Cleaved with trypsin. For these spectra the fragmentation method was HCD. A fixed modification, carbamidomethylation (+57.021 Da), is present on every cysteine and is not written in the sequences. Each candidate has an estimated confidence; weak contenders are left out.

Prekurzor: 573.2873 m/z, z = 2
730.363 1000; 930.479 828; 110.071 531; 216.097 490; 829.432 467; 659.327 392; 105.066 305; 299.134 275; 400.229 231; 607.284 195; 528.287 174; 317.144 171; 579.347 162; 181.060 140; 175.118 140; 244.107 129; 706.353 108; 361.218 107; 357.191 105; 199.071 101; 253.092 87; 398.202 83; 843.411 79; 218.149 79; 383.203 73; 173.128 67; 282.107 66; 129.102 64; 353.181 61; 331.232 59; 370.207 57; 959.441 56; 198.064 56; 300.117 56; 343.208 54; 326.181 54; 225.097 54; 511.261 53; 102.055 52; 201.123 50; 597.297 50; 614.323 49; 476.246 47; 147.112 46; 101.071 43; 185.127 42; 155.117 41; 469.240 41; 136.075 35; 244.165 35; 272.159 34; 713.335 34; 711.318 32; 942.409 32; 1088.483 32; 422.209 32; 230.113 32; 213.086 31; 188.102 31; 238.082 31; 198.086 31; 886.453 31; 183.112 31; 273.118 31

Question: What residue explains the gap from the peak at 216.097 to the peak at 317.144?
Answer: The gap amounts to 101.047; the matching residue is threonine (T) at residue mass 101.048.

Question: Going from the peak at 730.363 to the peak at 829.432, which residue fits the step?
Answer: Here the gap is 99.069, a match for valine (V) with its residue mass of 99.068.

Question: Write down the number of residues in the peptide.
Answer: A total of 11 residues.

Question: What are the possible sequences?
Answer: SQTVAMQGPAR [very strong, 99%]

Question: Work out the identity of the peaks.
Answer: 101.07 imm. Q; 173.13 TV-CO internal; 175.12 y1; 183.11 TV-H2O internal; 188.10 a2; 198.09 b2-H2O; 199.07 b2-NH3; 201.12 TV internal; 216.10 b2; 230.11 QT internal; 272.16 TVA internal; 299.13 b3-H2O; 300.12 b3-NH3; 317.14 b3; 326.18 y3-NH3; 343.21 y3; 383.20 y4-NH3; 398.20 b4-H2O; 400.23 y4; 469.24 b5-H2O; 511.26 y5-NH3; 528.29 y5; 659.33 y6; 713.34 y7-NH3; 730.36 y7; 829.43 y8; 930.48 y9

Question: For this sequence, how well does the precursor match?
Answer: Calculated m/z: 573.2902; error: -5.1 ppm.